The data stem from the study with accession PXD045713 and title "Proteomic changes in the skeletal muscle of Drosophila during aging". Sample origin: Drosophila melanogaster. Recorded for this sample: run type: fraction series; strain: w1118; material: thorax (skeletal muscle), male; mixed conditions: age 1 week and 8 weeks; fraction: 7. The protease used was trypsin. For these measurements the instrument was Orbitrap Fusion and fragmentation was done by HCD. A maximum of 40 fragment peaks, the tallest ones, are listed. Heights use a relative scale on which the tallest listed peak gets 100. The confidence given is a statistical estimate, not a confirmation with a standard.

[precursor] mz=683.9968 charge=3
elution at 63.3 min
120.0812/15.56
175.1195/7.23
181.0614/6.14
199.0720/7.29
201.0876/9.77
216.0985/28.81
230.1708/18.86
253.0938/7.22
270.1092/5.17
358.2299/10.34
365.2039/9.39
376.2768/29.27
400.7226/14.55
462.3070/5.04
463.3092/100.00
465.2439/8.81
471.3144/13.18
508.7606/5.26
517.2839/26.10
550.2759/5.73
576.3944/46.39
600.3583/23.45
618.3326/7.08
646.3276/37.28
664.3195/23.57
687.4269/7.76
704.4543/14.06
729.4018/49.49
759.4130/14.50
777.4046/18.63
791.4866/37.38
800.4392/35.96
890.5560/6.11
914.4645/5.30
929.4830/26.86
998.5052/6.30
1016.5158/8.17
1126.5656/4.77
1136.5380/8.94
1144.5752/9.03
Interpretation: (+229.16)-TADEIFDDHLNNFNR
Probability: 0.99
Mods: a TMT 6/10/11-plex tag on the N-terminus
Calculated monoisotopic mass: 2048.9755 Da
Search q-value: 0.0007
Protein match: Amphiphysin (Amph, Q7KLE5)
Position in protein: 34-48
Species: Drosophila melanogaster
Observed mass: 2048.969 Da
Residues whose order the peaks leave open: T1-D3, F6-D8, N12-N14
Ions assigned:
- 120.08: imm F
- 175.12: y1
- 230.17: whole tag
- 517.28: b3
- 550.28: y4
- 618.33: a4
- 646.33: b4
- 664.32: y5
- 759.41: b5
- 777.40: y6
- 914.46: y7
- 1136.54: b8